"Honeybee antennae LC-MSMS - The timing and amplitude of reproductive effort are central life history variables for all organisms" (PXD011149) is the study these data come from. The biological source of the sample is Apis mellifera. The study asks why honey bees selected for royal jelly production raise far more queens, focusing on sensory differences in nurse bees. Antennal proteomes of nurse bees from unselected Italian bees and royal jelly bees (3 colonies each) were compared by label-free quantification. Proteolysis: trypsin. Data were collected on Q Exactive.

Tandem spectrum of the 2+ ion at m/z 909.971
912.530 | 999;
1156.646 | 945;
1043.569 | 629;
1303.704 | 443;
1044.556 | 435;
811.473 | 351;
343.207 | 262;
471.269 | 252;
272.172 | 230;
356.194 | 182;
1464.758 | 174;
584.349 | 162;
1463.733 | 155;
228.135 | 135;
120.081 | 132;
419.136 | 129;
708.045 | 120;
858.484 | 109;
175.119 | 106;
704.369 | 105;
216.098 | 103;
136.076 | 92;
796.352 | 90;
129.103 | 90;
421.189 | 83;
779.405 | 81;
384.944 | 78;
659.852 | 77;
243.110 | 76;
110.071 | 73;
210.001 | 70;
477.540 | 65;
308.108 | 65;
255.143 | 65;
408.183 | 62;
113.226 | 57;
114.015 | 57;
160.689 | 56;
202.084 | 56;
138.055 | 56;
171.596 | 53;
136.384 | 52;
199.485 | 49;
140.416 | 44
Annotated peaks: y1 (175.119), y2 (272.172), y3 (343.207), y4 (471.269), y5 (584.349), y7 (811.473), y8 (912.530), y9 (1043.569), y10 (1156.646), y11 (1303.704), y12 (1463.733), b2 (228.135), b3 (356.194), y2-NH3 (255.143), internal-NQ (243.110), internal-C[Carbamidomethyl]F (308.108), internal-C[Carbamidomethyl]FL (421.189), F immonium (120.081)
Possible identities:
1. LNQC[Carbamidomethyl]FLMTQVIQAPR, almost certain
Mods: carbamidomethylation on C4
Calculated mass: 1817.9280 Da
Cleavages seen: 12 of 14
Protein's organism: Apis mellifera
Measured neutral mass: 1817.927 Da